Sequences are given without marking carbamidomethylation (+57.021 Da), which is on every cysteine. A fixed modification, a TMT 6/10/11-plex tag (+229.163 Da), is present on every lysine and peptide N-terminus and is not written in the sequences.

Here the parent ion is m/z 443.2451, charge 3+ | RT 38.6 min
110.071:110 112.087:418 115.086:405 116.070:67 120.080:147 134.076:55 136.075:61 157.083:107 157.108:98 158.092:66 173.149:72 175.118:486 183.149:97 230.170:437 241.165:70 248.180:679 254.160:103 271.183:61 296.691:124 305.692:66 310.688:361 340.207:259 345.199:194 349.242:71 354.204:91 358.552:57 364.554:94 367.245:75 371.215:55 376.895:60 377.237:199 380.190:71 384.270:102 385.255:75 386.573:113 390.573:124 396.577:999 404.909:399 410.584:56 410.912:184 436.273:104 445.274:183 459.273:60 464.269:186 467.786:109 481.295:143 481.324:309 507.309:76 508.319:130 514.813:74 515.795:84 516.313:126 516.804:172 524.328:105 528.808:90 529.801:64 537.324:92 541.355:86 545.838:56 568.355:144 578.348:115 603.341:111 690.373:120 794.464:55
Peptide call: FSRS(+79.97)PIRR 98%
Mods: phosphorylation on S4
Calculated monoisotopic mass: 1326.7125 Da
Mass error: +0.8 ppm
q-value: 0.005
Measured neutral mass: 1326.713 Da
Assigned peaks:
110.071 110 unassigned
112.087 418 Imm-R-NH3
115.086 405 unassigned
116.070 67 unassigned
120.080 147 Imm-F
134.076 55 unassigned
136.075 61 unassigned
157.083 107 unassigned
157.108 98 y1-H2O
158.092 66 y1-NH3
173.149 72 unassigned
175.118 486 y1
183.149 97 unassigned
230.170 437 cleaved tag
241.165 70 unassigned
248.180 679 unassigned
254.160 103 unassigned
271.183 61 y4 2+
296.691 124 unassigned
305.692 66 y5-H3PO4 2+
310.688 361 b3 2+
340.207 259 unassigned
345.199 194 b4-H3PO4 2+
349.242 71 a1
354.204 91 unassigned
358.552 57 unassigned
364.554 94 unassigned
367.245 75 int PIR
371.215 55 unassigned
376.895 60 unassigned
377.237 199 b1
380.190 71 unassigned
384.270 102 unassigned
385.255 75 unassigned
386.573 113 unassigned
390.573 124 unassigned
396.577 999 unassigned
404.909 399 unassigned
410.584 56 parent-H3PO4 3+
410.912 184 unassigned
436.273 104 a2
445.274 183 unassigned
459.273 60 unassigned
464.269 186 b2
467.786 109 unassigned
481.295 143 unassigned
481.324 309 unassigned
507.309 76 unassigned
508.319 130 unassigned
514.813 74 unassigned
515.795 84 unassigned
516.313 126 unassigned
516.804 172 unassigned
524.328 105 y4-NH3
528.808 90 unassigned
529.801 64 unassigned
537.324 92 unassigned
541.355 86 y4
545.838 56 unassigned
568.355 144 unassigned
578.348 115 unassigned
603.341 111 b3-NH3
690.373 120 unassigned
794.464 55 unassigned

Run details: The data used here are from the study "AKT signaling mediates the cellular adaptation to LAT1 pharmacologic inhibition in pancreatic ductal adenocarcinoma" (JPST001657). Sample organism: Homo sapiens. The peptides come from proteins digested with trypsin. Mass spectrometer used: Q Exactive.